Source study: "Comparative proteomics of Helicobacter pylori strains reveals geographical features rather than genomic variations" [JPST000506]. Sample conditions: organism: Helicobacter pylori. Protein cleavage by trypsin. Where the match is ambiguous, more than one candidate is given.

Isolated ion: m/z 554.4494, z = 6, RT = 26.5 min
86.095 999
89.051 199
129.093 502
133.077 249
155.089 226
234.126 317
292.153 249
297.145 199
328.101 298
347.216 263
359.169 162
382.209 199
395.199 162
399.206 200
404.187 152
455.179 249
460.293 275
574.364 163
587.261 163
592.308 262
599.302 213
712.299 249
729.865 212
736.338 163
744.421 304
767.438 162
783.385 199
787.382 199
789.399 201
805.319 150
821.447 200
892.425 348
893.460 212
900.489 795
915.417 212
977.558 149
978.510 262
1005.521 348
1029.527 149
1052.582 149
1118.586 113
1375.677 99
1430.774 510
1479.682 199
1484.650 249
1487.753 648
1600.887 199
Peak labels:
| m/z | ion |
|---|---|
| 86.095 | L/I immonium |
| 900.489 | y8 |
| 1487.753 | y14 |
| 1430.774 | y13 |
| 892.425 | b9 |
| 1005.521 | b10 |
| 744.421 | y14++ |
| 460.293 | y4 |
| 347.216 | y3 |
| 599.302 | b6 |
| 729.865 | b15-H2O++ |
| 399.206 | b4 |
| 787.382 | b16-NH3++ |
| 1479.682 | b29-NH3++ |
| 1600.887 | y15 |
| 359.169 | internal NMI |
| 1029.527 | y19-H2O++ |
| 1118.586 | b11 |
Rank 1: LGVEAEVHGIIGATENMIGPAAYKPDDILISK
Estimated confidence: 90%
Elemental formula: C148H241N37O47S
Theoretical neutral mass: 3320.7326 Da
Mass error: -24.0 ppm
Bonds covered: 11 of 31
Taxon: Helicobacter pylori
Order not fixed by the main ion series: L1-E4, A5-E6, V7-G9, G12-M17, P20-K24, P25-I28, I30-K32